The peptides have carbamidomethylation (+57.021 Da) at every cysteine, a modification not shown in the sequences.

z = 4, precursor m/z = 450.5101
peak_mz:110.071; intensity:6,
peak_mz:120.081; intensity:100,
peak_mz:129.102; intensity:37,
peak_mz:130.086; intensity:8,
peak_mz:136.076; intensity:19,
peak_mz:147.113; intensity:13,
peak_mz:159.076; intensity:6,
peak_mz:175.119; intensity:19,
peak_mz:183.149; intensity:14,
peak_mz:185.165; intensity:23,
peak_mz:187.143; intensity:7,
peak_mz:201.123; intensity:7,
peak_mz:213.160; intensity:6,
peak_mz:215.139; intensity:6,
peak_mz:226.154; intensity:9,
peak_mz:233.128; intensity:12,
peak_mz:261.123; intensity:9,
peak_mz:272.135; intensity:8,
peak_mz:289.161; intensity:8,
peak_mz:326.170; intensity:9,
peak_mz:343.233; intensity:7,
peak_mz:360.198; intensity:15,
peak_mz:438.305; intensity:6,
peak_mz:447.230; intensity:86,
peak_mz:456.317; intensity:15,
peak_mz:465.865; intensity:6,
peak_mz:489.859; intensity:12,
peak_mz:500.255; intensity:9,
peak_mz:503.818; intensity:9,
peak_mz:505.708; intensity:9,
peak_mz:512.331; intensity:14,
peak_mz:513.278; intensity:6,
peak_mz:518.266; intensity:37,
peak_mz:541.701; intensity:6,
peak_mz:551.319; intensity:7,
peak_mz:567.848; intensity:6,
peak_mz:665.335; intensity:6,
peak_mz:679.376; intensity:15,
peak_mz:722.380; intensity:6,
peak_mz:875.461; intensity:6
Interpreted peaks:
* 175.119 = y1 +R
* 289.161 = y2 +N
* 360.198 = y3 +A
* 447.230 = y4 +S
* 518.266 = y5 +A
* 665.335 = y6 +F
* 343.233 = b3 +KTL
* 456.317 = b4 +L
* 503.818 = b9++
* 567.848 = b10++ +Q
* 272.135 = y2-NH3
* 500.255 = y5-H2O
* 438.305 = b4-H2O
* 159.076 = internal AS
* 187.143 = internal TL-CO
* 215.139 = internal TL
* 226.154 = internal PK
* 326.170 = internal PID
* 551.319 = internal PKPID
* 679.376 = internal PKPIDQ
* 120.081 = F immonium
Proposed peptide: KTLLPKPIDQFASANR
Estimated probability: 99%
Molecular formula: C81H135N23O23
Calculated monoisotopic mass: 1798.0101 Da
Mass error: +0.7 ppm
Explained intensity: 64%
Neutral mass: 1798.011 Da
Order not fixed by the main ion series: K1-L3, P5-D9

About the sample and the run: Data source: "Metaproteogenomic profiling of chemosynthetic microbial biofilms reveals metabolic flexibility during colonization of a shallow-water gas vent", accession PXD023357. Sample details: organism: microbial mat metagenome (Epsilon- and Gammaproteobacteria); material: filamentous microbial biofilm; setting: shallow-water marine gas vent, about 3 m depth; extract: total protein, Laemmli buffer and urea, in-gel trypsin digest; method: label-free nanoLC-MS/MS, C18, Q Exactive HF, data-dependent acquisition. Protein digestion was performed with trypsin.